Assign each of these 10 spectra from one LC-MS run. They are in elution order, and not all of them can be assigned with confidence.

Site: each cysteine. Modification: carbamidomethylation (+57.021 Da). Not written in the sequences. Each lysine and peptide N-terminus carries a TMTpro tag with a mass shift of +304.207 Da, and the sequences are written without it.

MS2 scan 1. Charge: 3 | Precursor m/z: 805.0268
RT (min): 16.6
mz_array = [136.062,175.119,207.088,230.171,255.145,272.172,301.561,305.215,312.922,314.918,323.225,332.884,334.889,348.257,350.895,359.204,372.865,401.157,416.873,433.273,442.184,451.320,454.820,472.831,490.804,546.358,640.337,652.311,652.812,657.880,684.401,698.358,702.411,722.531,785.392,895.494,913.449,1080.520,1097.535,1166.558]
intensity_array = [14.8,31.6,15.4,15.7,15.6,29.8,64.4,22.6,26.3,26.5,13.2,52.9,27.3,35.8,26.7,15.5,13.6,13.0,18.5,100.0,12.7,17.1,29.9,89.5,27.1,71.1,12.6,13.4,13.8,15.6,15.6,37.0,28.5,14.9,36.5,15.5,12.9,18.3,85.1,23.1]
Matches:
1. QLSS(+79.97)PNHS(+79.97)PSQSPNQSPR isolated at M+1 (prob. 0.70)
2. QLS(+79.97)SPNHS(+79.97)PSQSPNQSPR isolated at M+1 (prob. 0.25)
Too few site-determining ions to place the modification firmly.
Organism: Mus musculus | Observed mass: 2412.059 Da (M+1 peak)
Fragment assignments (top candidate): y1 = 175.119, y2 = 272.172, y3 = 359.204, y6 = 698.358, y7 = 785.392, y8 = 913.449, y10 = 1097.535, b1 = 433.273, b2 = 546.358, y2-NH3 = 255.145, y11-H3PO4 = 1166.558, y12-H3PO4²⁺ = 652.311, b4-H3PO4 = 702.411, cleaved tag = 305.215, y12-H3PO4²⁺ M+1 = 652.812

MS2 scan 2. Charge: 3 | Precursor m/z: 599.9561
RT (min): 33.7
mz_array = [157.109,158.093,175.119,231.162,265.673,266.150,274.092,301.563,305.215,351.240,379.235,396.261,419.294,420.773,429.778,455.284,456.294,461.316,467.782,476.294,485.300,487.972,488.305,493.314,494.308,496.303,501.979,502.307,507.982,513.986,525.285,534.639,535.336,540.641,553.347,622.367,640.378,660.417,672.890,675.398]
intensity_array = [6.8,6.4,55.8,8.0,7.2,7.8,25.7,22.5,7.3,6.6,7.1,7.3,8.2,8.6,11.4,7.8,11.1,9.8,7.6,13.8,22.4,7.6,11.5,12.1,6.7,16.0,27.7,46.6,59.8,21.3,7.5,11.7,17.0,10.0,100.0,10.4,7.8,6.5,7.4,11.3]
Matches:
1. RS(+79.97)LT(+79.97)RS(+79.97)PPAIR (prob. 0.98)
Mass error: +2.2 ppm | Matched intensity: 36% | Organism: Mus musculus | Observed mass: 1796.846 Da
Fragment assignments: y1 = 175.119, y4 = 456.294, y5 = 553.347, b1 = 461.316, b1²⁺ = 231.162, y1-H2O = 157.109, y1-NH3 = 158.093, y6-H3PO4 = 622.367, b2-H3PO4²⁺ = 265.673, internal PPA = 266.150, internal PPAI = 379.235, cleaved tag = 305.215

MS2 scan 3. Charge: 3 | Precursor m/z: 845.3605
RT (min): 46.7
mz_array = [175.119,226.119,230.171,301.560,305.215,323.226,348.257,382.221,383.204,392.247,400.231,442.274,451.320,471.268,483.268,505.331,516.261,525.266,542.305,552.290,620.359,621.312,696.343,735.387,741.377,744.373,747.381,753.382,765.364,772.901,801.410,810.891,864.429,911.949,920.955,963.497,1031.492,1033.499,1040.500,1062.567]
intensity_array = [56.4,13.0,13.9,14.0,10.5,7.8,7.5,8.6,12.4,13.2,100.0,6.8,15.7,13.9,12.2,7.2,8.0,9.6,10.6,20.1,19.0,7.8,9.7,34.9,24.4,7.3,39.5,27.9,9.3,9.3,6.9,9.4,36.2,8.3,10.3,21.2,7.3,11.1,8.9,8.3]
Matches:
1. SIDDEVVEQRS(+79.97)GSS(+79.97)T(+79.97)PQR (prob. 0.55)
2. SIDDEVVEQRS(+79.97)GS(+79.97)ST(+79.97)PQR (prob. 0.40)
Too few site-determining ions to place the modification firmly.
Organism: Mus musculus | Observed mass: 2533.060 Da
Fragment assignments (top candidate): y1 = 175.119, y3 = 400.231, b1 = 392.247, b2 = 505.331, b3 = 620.359, b4 = 735.387, b5 = 864.429, b6 = 963.497, b7 = 1062.567, y3-H2O = 382.221, y3-NH3 = 383.204, y4-H3PO4 = 483.268, b11-H3PO4²⁺ = 772.901, b12-H3PO4²⁺ = 801.410, internal PQ = 226.119, cleaved tag = 305.215

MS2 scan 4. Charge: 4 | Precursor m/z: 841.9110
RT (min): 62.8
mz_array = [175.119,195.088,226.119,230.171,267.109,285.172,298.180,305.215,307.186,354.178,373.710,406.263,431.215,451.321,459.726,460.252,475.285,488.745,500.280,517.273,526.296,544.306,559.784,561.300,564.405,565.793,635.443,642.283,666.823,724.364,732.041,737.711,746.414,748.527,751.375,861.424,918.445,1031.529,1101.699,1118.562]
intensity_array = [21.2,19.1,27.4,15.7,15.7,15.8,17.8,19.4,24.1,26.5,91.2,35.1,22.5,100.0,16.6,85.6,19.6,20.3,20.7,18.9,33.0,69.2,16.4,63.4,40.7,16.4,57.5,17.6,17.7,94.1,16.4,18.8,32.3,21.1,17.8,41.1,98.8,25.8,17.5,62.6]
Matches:
1. RSES(+79.97)PTADSDASS(+79.97)LHEQPQQIAIK isolated at M+1 (prob. 0.40)
2. RSES(+79.97)PTADSDAS(+79.97)SLHEQPQQIAIK isolated at M+1 (prob. 0.35)
Too few site-determining ions to place the modification firmly.
Observed mass: 3363.615 Da (M+1 peak)
Fragment assignments (top candidate): y1 = 451.321, y2 = 564.405, y3 = 635.443, y4 = 748.527, y7 = 1101.699, b4-H3PO4 = 746.414, b4-H3PO4²⁺ = 373.710, b8-H3PO4²⁺ = 565.793, b10-H3PO4²⁺ = 666.823, internal QPQ = 354.178, cleaved tag = 305.215

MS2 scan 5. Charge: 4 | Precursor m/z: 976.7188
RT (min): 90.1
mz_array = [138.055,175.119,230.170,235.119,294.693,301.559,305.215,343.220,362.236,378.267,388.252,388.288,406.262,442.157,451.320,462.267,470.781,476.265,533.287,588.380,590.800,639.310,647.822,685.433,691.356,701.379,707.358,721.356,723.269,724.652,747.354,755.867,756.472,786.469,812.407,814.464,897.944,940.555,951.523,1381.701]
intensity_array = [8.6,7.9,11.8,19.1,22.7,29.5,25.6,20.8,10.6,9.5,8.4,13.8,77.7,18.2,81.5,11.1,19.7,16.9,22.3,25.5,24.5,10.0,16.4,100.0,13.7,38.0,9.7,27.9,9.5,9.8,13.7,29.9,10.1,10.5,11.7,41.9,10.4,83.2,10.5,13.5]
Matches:
1. TPS(+79.97)ELHNDNFSLSTIAEGSHPNDDPSAPHK isolated at M+1 (prob. 0.80)
2. T(+79.97)PSELHNDNFSLSTIAEGSHPNDDPSAPHK isolated at M+1 (prob. 0.10)
Too few site-determining ions to place the modification firmly.
Organism: Mus musculus | Observed mass: 3902.846 Da (M+1 peak)
Fragment assignments (top candidate): y1 = 451.320, y2 = 588.380, y2²⁺ = 294.693, y3 = 685.433, y3²⁺ = 343.220, y4 = 756.472, y6 = 940.555, y6²⁺ = 470.781, y10 = 1381.701, y10²⁺ = 691.356, b1 = 406.262, y6-NH3²⁺ = 462.267, b4-H3PO4 = 701.379, b5-H3PO4 = 814.464, b6-H3PO4 = 951.523, b6-H3PO4²⁺ = 476.265, b7-H3PO4²⁺ = 533.287, b8-H3PO4²⁺ = 590.800, b9-H3PO4²⁺ = 647.822, b10-H3PO4²⁺ = 721.356, a1 = 378.267, internal HP = 235.119, internal PNDD = 442.157, cleaved tag = 305.215

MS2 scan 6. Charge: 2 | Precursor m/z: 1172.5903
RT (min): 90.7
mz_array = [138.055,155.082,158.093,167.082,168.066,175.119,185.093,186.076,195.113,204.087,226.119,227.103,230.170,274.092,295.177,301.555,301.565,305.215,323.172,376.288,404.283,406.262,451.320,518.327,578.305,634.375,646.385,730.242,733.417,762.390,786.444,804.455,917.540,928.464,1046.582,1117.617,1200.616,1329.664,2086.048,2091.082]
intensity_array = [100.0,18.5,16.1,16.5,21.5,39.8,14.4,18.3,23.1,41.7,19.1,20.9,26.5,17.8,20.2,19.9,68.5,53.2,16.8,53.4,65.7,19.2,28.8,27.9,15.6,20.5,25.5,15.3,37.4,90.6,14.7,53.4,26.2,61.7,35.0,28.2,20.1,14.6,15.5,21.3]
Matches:
1. VNQSALEAVTPS(+79.97)PSFQQR isolated at M+1 (prob. 0.95)
Matched intensity: 53% | Organism: Mus musculus | Observed mass: 2343.166 Da (M+1 peak)
Fragment assignments: y1 = 175.119, y4 = 578.305, y6 = 762.390, b1 = 404.283, b2 = 518.327, b3 = 646.385, b4 = 733.417, b5 = 804.455, b6 = 917.540, b7 = 1046.582, b8 = 1117.617, y1-NH3 = 158.093, y8-H3PO4 = 928.464, b5-H2O = 786.444, a1 = 376.288, internal PS-H2O = 167.082, internal PS = 185.093, cleaved tag = 305.215

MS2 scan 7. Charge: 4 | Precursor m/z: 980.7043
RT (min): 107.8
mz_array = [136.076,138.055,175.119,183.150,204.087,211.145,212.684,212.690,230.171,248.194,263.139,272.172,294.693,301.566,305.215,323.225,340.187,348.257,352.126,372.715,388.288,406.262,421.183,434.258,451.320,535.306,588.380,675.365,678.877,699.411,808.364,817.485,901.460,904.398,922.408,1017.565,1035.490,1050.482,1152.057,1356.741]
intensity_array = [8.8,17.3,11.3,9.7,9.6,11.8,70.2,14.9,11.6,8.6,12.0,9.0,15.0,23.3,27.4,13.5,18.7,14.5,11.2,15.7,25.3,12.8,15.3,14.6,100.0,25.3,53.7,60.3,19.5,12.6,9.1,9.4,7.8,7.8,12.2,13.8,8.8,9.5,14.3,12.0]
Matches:
1. TEAS(+79.97)PESM(+15.99)LS(+79.97)PSHGSNLIEDPLEAETQHK isolated at M+1 (prob. 0.50)
2. TEAS(+79.97)PES(+79.97)M(+15.99)LSPSHGSNLIEDPLEAETQHK isolated at M+1 (prob. 0.10)
3. TEAS(+79.97)PESM(+15.99)LSPS(+79.97)HGSNLIEDPLEAETQHK isolated at M+1 (prob. 0.10)
4. TEAS(+79.97)PESM(+15.99)LSPSHGS(+79.97)NLIEDPLEAETQHK isolated at M+1 (prob. 0.10)
Too few site-determining ions to place the modification firmly.
Organism: Mus musculus | Observed mass: 3918.788 Da (M+1 peak)
Fragment assignments (top candidate): y1 = 451.320, y2 = 588.380, y2²⁺ = 294.693, y4 = 817.485, y6 = 1017.565, y9 = 1356.741, y9²⁺ = 678.877, b1 = 406.262, b2 = 535.306, y3-NH3 = 699.411, b4-H3PO4 = 675.365, b6-H3PO4 = 901.460, internal PL-CO = 183.150, internal PL = 211.145, internal PLE = 340.187, cleaved tag = 305.215

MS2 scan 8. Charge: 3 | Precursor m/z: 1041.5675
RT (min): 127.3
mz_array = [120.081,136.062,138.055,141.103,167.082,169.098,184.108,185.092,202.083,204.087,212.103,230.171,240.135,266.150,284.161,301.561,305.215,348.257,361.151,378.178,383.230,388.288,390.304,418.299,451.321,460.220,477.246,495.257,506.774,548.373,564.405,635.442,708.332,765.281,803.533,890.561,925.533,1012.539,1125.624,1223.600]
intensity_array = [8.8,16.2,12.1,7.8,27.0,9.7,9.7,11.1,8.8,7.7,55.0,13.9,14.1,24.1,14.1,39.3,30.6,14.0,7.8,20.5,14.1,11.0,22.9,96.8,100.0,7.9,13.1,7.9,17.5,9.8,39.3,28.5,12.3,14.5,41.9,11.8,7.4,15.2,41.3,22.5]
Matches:
1. LPS(+79.97)QGNELPNPSVVLSTNSPAALK isolated at M+1 (prob. 0.85)
Matched intensity: 74% | Organism: Mus musculus | Observed mass: 3121.681 Da (M+1 peak)
Fragment assignments: y1 = 451.321, y2 = 564.405, y3 = 635.442, y5 = 803.533, y6 = 890.561, b1 = 418.299, b8 = 1223.600, b7-H3PO4 = 1012.539, b8-H3PO4 = 1125.624, a1 = 390.304, internal PA-CO = 141.103, internal PS-H2O = 167.082, internal PA = 169.098, internal PN-CO = 184.108, internal PS = 185.092, internal NS = 202.083, internal PN = 212.103, internal PAA = 240.135, internal PSV-H2O = 266.150, internal PSV = 284.161, internal PSVV = 383.230, internal PNPSV = 495.257, cleaved tag = 305.215

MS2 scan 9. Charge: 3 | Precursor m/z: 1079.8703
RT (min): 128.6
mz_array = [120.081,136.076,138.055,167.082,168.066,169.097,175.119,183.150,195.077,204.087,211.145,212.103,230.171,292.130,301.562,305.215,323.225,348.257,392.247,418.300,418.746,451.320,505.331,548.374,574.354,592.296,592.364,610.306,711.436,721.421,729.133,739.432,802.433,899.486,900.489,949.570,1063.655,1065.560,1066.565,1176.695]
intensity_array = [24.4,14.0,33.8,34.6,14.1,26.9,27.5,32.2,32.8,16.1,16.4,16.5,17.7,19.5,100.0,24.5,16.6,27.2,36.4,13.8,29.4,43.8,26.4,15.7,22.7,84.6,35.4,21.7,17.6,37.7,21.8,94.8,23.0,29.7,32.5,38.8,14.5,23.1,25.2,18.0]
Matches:
1. SLSFPILNPALSQSSQPS(+79.97)PPLPGS(+79.97)HGR isolated at M+2 (prob. 0.70)
2. SLSFPILNPALSQSS(+79.97)QPSPPLPGS(+79.97)HGR isolated at M+2 (prob. 0.10)
3. SLSFPILNPALS(+79.97)QSSQPSPPLPGS(+79.97)HGR isolated at M+2 (prob. 0.05)
4. SLSFPILNPALSQS(+79.97)SQPSPPLPGS(+79.97)HGR isolated at M+2 (prob. 0.05)
Too few site-determining ions to place the modification firmly.
Organism: Mus musculus | Observed mass: 3236.589 Da (M+2 peak)
Fragment assignments (top candidate): y1 = 175.119, b1 = 392.247, b2 = 505.331, b3 = 592.364, b4 = 739.432, b6 = 949.570, b8 = 1176.695, y6-H3PO4 = 592.296, y8-H3PO4 = 802.433, y9-H3PO4 = 899.486, b3-H2O = 574.354, b4-H2O = 721.421, a4 = 711.436, internal PA = 169.097, internal PI-CO = 183.150, internal PI = 211.145, internal NP = 212.103, immonium F = 120.081, cleaved tag = 305.215, y9-H3PO4 M+1 = 900.489

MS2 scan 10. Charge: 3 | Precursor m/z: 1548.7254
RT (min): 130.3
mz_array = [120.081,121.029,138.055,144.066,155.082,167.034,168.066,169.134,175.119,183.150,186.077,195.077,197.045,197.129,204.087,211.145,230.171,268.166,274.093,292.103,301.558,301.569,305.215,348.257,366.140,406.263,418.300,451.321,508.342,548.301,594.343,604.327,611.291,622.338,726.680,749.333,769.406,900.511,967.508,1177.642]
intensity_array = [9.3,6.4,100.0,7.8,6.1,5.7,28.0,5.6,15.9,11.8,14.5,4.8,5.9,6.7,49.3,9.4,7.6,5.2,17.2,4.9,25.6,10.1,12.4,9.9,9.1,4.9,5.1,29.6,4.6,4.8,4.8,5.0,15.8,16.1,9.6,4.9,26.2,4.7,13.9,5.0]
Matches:
1. TSEFPTPLFSGPLEPVACGSVISEGSPLTEQEESS(+79.97)PSHDR isolated at M+2 (prob. 0.35)
2. TSEFPTPLFSGPLEPVACGSVISEGS(+79.97)PLTEQEESSPSHDR isolated at M+2 (prob. 0.10)
3. TSEFPTPLFSGPLEPVACGSVISEGSPLTEQEES(+79.97)SPSHDR isolated at M+2 (prob. 0.05)
Too few site-determining ions to place the modification firmly.
Observed mass: 4643.154 Da (M+2 peak)
Fragment assignments (top candidate): y1 = 175.119, y5 = 611.291, b1 = 406.263, b3 = 622.338, b4 = 769.406, b6 = 967.508, b8 = 1177.642, b3-H2O = 604.327, a3 = 594.343, internal GPL = 268.166, immonium F = 120.081, cleaved tag = 305.215

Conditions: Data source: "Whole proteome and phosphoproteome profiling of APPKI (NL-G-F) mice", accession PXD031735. The sample was taken from Mus musculus. Recorded for this sample: material: brain. Proteolysis was carried out with trypsin. Fragmentation was carried out by HCD, with Q Exactive HF as the instrument.